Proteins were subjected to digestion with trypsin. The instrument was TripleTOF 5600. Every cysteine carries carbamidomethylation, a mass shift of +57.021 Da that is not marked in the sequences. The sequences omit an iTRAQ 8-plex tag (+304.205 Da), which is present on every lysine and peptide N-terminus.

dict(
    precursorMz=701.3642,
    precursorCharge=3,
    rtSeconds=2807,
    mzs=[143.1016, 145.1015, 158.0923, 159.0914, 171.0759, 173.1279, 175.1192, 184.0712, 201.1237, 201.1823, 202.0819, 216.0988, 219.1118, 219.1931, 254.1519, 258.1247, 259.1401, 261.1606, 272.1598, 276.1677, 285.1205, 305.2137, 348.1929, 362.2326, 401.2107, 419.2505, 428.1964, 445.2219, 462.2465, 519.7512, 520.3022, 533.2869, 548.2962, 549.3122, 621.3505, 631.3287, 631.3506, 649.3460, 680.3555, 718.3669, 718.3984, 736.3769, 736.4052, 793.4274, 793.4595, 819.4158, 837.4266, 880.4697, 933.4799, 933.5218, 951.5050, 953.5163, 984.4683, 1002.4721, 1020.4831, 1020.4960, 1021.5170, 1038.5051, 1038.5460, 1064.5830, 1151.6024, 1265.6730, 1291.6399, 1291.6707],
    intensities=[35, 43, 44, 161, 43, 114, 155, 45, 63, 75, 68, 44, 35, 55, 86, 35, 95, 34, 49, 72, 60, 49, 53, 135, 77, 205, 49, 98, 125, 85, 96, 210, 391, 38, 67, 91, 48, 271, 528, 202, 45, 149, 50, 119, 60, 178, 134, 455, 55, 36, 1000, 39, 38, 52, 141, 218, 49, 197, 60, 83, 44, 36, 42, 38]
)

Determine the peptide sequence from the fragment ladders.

With m/z 701.3642 and charge 3+, the precursor has a neutral mass of 2101.071 Da.

From the C-terminus, the y series, with water plus one proton (19.018) as its origin:
y1 175.1192: +156.1014 = R
y2 276.1677: +101.0485 = T
y3 462.2465: +186.0788 = W
y4 533.2869: +71.0404 = A
y5 680.3555: +147.0686 = F
y6 793.4274: +113.0719 = L/I
y7 880.4697: +87.0423 = S
y8 951.5050: +71.0353 = A
y9 1064.5830: +113.0780 = L/I
y11 1265.6730: +201.0900 = possibly N + S (order not shown)
Remaining mass between the last y ion and MH+: 836.41 = a stretch of undetermined residues

For the b series, read from the N-terminus and start from a proton (1.007):
b1 362.2326: +361.2253 = G with the terminal +304.21
b2 419.2505: +57.0179 = G
b3 548.2962: +129.0457 = E
b4 649.3460: +101.0498 = T
b5 736.3769: +87.0309 = S
b6 837.4266: +101.0497 = T
b8 1038.5051: +201.0785 = possibly N + S (order not shown)
b9 1151.6024: +113.0973 = L/I

Result: GGETST(201.0785 Da)LASLFAWTR, incomplete where a mass is shown. L is written for L/I.

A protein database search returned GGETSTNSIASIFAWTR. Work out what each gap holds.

201.0785 = NS (calculated 201.075)
Total: 2101.075 Da calculated, 2101.071 Da from the precursor.

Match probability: 0.99
Matched peaks: y8+ = 951.5050; y5+ = 680.3555; y7+ = 880.4697; b3+ = 548.2962; b4+ = 649.3460; b8-H2O+ = 1020.4960; y4+ = 533.2869; b2+ = 419.2505; b5-H2O+ = 718.3669; b8+ = 1038.5051; b6-H2O+ = 819.4158; Imm-W = 159.0914; y1+ = 175.1192; b5+ = 736.3769; b1+ = 362.2326; b6+ = 837.4266; y3+ = 462.2465; y6+ = 793.4274; SI-CO internal = 173.1279; y3-NH3+ = 445.2219; a3+ = 520.3022; y2-NH3+ = 259.1401; b4-H2O+ = 631.3287; SIA-H2O internal = 254.1519; y9+ = 1064.5830; y2+ = 276.1677; NS internal = 202.0819; a4+ = 621.3505; SI internal = 201.1237; y8-H2O+ = 933.4799; SIF internal = 348.1929; SIA internal = 272.1598; intact tag = 305.2137; NS-H2O internal = 184.0712; TN internal = 216.0988; y1-NH3+ = 158.0923; b9+ = 1151.6024; b11-H2O+ = 1291.6399; y11+ = 1265.6730; AW internal = 258.1247; FA internal = 219.1118; IF internal = 261.1606